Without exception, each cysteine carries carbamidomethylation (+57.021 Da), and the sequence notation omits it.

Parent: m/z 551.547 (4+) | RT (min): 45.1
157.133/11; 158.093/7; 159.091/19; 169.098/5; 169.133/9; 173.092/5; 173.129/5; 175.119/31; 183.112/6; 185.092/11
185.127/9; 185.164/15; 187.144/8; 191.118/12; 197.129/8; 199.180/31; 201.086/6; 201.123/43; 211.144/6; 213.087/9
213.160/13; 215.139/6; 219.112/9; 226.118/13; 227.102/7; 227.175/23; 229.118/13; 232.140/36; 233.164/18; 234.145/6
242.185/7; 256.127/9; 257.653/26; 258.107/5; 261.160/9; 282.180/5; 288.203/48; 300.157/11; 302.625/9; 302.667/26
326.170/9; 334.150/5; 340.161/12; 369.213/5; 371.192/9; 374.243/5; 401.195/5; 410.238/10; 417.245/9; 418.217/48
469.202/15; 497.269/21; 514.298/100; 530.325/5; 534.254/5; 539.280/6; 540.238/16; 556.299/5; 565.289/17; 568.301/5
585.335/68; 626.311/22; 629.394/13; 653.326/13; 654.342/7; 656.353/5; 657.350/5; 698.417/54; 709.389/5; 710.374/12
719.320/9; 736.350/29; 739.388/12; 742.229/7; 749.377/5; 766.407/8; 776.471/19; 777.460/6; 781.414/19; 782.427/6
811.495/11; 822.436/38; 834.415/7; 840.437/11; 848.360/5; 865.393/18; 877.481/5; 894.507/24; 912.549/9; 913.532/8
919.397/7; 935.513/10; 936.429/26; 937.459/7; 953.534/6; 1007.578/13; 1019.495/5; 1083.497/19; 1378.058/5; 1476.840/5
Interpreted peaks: y1 +R at 175.119; y2 +G at 232.140; y3 +W at 418.217; y4 +F at 565.289; y6 +GN at 736.350; y7 +E at 865.393; y8 +A at 936.429; y9 +F at 1083.497; b2 +KI at 242.185; b6 at 710.374; b7 +A at 781.414; b8 +I at 894.507; b9 +I at 1007.578; y1-NH3 at 158.093; y3-NH3 at 401.195; y6-NH3 at 719.320; y7-NH3 at 848.360; y8-NH3 at 919.397; b8-NH3 at 877.481; internal AEG at 258.107; internal PQN at 340.161; internal IIF at 374.243; internal PQNE at 469.202; internal PQNEA at 540.238; internal PQNEAI at 653.326; Imm-W at 159.091
Interpretation: KIPQNEAIIIFAEGNFWGR (prob. 0.99)
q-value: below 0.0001 | Protein match: Ornithine aminotransferase (EmuJ_001032200, U6I0U1) | Residues: 134-152 | Protein's organism: Echinococcus multilocularis | Observed mass: 2202.159 Da

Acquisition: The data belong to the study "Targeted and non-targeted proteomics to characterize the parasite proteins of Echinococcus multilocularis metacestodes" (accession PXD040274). Derived from Echinococcus multilocularis. Experimental condition: material: metacestode vesicle tissue; method: nanoLC C18, Q Exactive, data-dependent label-free. The protease used was trypsin. Fragment ions were generated by HCD.